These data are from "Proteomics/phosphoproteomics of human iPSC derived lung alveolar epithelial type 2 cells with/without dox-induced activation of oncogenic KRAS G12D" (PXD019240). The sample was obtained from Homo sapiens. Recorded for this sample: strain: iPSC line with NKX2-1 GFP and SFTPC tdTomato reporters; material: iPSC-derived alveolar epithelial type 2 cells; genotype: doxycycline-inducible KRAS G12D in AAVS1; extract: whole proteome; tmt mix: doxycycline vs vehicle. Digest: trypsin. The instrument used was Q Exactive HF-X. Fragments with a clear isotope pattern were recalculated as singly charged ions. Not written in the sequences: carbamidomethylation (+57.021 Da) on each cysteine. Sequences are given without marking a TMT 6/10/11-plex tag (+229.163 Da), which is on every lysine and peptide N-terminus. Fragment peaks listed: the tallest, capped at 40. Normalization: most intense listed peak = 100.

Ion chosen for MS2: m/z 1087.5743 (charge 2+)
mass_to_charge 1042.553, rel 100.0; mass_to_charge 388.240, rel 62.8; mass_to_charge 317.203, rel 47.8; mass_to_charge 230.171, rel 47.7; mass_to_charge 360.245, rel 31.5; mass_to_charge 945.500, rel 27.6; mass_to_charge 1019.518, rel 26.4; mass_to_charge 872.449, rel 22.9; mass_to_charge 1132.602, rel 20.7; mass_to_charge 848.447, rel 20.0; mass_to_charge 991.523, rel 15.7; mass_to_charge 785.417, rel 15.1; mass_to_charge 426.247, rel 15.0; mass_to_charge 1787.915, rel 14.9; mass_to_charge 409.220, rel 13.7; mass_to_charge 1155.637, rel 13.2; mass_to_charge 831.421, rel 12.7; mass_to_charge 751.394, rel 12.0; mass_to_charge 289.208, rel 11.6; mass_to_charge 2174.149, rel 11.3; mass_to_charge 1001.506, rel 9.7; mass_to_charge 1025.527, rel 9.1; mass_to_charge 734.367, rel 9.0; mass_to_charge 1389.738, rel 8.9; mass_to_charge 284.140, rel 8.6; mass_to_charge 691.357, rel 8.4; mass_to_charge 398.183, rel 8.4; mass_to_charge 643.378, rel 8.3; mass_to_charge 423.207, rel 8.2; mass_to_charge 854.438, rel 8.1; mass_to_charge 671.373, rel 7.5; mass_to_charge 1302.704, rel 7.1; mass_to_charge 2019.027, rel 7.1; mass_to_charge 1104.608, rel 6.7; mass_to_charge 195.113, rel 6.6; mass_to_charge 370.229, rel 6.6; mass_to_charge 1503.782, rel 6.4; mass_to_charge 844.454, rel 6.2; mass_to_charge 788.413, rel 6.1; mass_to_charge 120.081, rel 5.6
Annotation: Imm-F (120.081), int(PP) (195.113), whole tag (230.171), int(PW) (284.140), a1 (289.208), b1 (317.203), a2 (360.245), b2-H2O (370.229), b2 (388.240), int(PWN) (398.183), y4-NH3 (409.220), int(PPPM) (423.207), y4 (426.247), a4 (643.378), b4 (671.373), y7-NH3 (734.367), y7 (751.394), b5 (785.417), y8-NH3 (831.421), a6 (844.454), y8 (848.447), b6-H2O (854.438), b6 (872.449), y9 (945.500), a7 (991.523), b7-H2O (1001.506), b7 (1019.518), y10-NH3 (1025.527), y10 (1042.553), a8 (1104.608), b8 (1132.602), y11 (1155.637), y12 (1302.704), y13 (1389.738), y14 (1503.782), precursor (2174.149)
Candidate: SAPWNSFLPPPPPMPGPR [secure]
Mods: only the fixed ones
Molecular formula: C100[13C]4H153N24[15N]O24S
Calculated mass: 2173.1346 Da
Mass error: -0.2 ppm
Backbone bonds with an ion: 11 of 17
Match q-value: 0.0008
Protein match: Survival motor neuron protein (SMN1, Q16637)
Measured neutral mass: 2173.134 Da
Order not shown by the fragments: P3-W4, P12-M14, P15-R18